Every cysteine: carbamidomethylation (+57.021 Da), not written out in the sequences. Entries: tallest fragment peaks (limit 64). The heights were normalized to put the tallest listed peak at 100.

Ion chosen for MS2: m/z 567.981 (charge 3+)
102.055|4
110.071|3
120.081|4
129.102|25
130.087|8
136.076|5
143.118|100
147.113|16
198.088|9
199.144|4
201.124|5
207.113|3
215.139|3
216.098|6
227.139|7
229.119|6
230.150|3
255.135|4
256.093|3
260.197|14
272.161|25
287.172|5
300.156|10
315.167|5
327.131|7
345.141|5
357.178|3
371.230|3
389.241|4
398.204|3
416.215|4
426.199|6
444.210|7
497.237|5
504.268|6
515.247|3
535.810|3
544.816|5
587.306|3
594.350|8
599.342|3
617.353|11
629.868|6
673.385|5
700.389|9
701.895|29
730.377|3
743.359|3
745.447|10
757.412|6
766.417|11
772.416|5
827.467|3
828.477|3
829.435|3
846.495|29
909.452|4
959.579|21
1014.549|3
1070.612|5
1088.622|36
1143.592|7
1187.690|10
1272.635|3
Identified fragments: -
Candidates, best first: none found
Precursor neutral mass: 1700.921 Da

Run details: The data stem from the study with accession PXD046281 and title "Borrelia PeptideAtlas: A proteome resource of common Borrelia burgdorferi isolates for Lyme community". Sample from Borreliella burgdorferi. The sample: run type: fraction series; strain: B31-5A4; extract: total proteome, high pH reversed-phase fractionation; fraction: fraction 11.